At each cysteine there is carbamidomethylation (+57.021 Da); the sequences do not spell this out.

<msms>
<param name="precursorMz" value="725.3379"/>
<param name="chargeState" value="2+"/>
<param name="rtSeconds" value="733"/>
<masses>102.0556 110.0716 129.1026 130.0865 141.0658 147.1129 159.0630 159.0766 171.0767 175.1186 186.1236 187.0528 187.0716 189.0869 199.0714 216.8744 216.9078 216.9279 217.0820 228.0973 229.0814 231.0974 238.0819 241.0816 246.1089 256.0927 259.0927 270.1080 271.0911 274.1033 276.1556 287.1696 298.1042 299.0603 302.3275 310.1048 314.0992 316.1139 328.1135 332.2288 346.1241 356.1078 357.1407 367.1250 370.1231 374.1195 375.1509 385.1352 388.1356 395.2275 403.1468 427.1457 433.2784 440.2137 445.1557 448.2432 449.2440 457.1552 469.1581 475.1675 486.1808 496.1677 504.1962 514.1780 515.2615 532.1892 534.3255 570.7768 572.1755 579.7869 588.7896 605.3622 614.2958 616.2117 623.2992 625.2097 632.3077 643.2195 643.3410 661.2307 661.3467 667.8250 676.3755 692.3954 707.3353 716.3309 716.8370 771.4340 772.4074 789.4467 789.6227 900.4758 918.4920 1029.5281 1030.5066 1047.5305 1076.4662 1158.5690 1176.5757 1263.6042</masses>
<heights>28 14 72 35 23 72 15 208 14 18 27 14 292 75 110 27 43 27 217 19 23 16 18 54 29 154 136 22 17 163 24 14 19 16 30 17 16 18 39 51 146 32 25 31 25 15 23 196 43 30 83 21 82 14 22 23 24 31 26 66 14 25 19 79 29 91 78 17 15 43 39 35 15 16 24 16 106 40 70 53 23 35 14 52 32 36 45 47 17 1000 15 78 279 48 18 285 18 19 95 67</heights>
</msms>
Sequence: DASEEEPSATTGKK
Reliability: almost certain
Elemental formula: C58H96N16O27 | Precursor mass error: -1.3 ppm | Intensity explained: 84%
Fragment ions:
| m/z | ion |
|---|---|
| 147.1129 | y1 |
| 332.2288 | y3 |
| 433.2784 | y4 |
| 534.3255 | y5 |
| 605.3622 | y6 |
| 692.3954 | y7 |
| 789.4467 | y8 |
| 395.2275 | y8++ |
| 918.4920 | y9 |
| 1047.5305 | y10 |
| 1176.5757 | y11 |
| 588.7896 | y11++ |
| 1263.6042 | y12 |
| 632.3077 | y12++ |
| 667.8250 | y13++ |
| 187.0716 | b2 |
| 274.1033 | b3 |
| 403.1468 | b4 |
| 532.1892 | b5 |
| 661.2307 | b6 |
| 129.1026 | y1-H2O |
| 130.0865 | y1-NH3 |
| 771.4340 | y8-H2O |
| 900.4758 | y9-H2O |
| 1029.5281 | y10-H2O |
| 1030.5066 | y10-NH3 |
| 515.2615 | y10-H2O++ |
| 1158.5690 | y11-H2O |
| 579.7869 | y11-H2O++ |
| 623.2992 | y12-H2O++ |
| 256.0927 | b3-H2O |
| 385.1352 | b4-H2O |
| 514.1780 | b5-H2O |
| 643.2195 | b6-H2O |
| 159.0766 | a2 |
| 246.1089 | a3 |
| 375.1509 | a4 |
| 504.1962 | a5 |
| 716.3309 | prec-H2O++ |
| 186.1236 | int. GK |
| 189.0869 | int. SE-CO |
| 199.0714 | int. SE-H2O |
| 217.0820 | int. SE |
| 231.0974 | int. EE-CO |
| 241.0816 | int. EE-H2O |
| 259.0927 | int. EE |
| 287.1696 | int. TGK |
| 328.1135 | int. SEE-H2O |
| 346.1241 | int. SEE |
| 370.1231 | int. EEE-H2O |
| 388.1356 | int. EEE |
| 475.1675 | int. SEEE |
| 102.0556 | Imm-E |
| 716.8370 | prec-H2O++ 13C |

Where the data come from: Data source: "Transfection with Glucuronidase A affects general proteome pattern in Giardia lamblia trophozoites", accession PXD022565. The sample was taken from Giardia duodenalis assemblage B. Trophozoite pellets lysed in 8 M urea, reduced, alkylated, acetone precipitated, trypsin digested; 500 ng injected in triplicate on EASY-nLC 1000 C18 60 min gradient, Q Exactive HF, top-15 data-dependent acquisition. Proteolytic enzyme: trypsin. The mass spectrometer used was Q Exactive HF, with HCD as the fragmentation method.